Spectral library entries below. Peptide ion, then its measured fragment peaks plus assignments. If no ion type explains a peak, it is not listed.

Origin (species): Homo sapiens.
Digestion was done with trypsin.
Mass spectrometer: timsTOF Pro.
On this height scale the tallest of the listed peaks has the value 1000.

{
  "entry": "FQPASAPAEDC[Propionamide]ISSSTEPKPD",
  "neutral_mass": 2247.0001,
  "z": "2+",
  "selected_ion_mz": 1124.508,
  "peak_list": [[986.937, 1000, "y19++"], [602.292, 612, "b6+"], [584.288, 537, "b6-H2O+"], [456.246, 506, "y4+"], [531.255, 274, "b5+"], [276.137, 250, "b2+"], [444.230, 250, "b4+"], [585.272, 177, "b6-NH3+"], [1646.724, 141, "y15+"], [686.343, 117, "y6+"], [823.859, 113, "y15++"], [1050.955, 89, "y20++"], [1646.681, 68, "b16-NH3+"], [1301.574, 64, "b12+"], [1060.496, 62, "y10+"], [773.376, 46, "y7+"], [1234.561, 40, "y11+"], [755.350, 36, "y7-H2O+"]]
}
Est. probability: 0.99

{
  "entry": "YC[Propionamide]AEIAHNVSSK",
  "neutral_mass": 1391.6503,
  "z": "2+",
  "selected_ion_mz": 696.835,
  "peak_list": [[1055.547, 1000, "y10+"], [742.388, 631, "y7+"], [855.467, 618, "y8+"], [310.122, 574, "a2+"], [538.198, 488, "b4+"], [671.347, 460, "y6+"], [534.291, 404, "y5+"], [615.302, 351, "y11++"], [338.116, 335, "b2+"], [984.515, 297, "y9+"], [321.177, 205, "y3+"], [1037.536, 189, "y10-H2O+"], [651.277, 182, "b5+"], [528.277, 167, "y10++"], [859.380, 128, "b7+"], [488.218, 107, "int C[Propionamide]AEI"], [1072.473, 96, "b9+"], [973.419, 92, "b8+"], [409.150, 80, "b3+"], [606.790, 74, "y11-NH3++"], [422.216, 70, "int AHNV"], [1229.593, 67, "y11+"], [246.089, 67, "int C[Propionamide]A"], [517.260, 64, "y5-NH3+"], [323.148, 57, "int AHN"], [420.245, 54, "y4+"], [1159.516, 51, "b10+"]]
}
Est. probability: 0.99

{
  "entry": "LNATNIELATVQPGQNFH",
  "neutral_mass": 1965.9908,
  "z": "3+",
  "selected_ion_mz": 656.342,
  "peak_list": [[699.322, 1000, "y6+"], [756.386, 226, "b7+"], [810.355, 188, "y7-NH3+"], [602.268, 178, "y5+"], [544.252, 161, "int PGQNF"], [1023.544, 151, "b10-H2O+"], [627.343, 148, "b6+"], [514.264, 137, "b5+"], [869.469, 134, "b8+"], [926.440, 122, "y8+"], [923.485, 114, "b9-NH3+"], [610.315, 108, "b6-NH3+"], [739.364, 99, "b7-NH3+"], [400.218, 98, "b4+"], [228.136, 80, "b2+"], [841.481, 72, "a8+"], [940.506, 66, "b9+"], [851.457, 61, "b8-H2O+"], [382.209, 57, "b4-H2O+"], [682.291, 46, "y6-NH3+"], [738.366, 46, "b7-H2O+"], [357.174, 44, "int NIE"], [1027.491, 44, "y9+"], [283.139, 42, "int QPG"], [303.146, 37, "y2+"], [414.192, 36, "y7++"]]
}
Est. probability: 0.99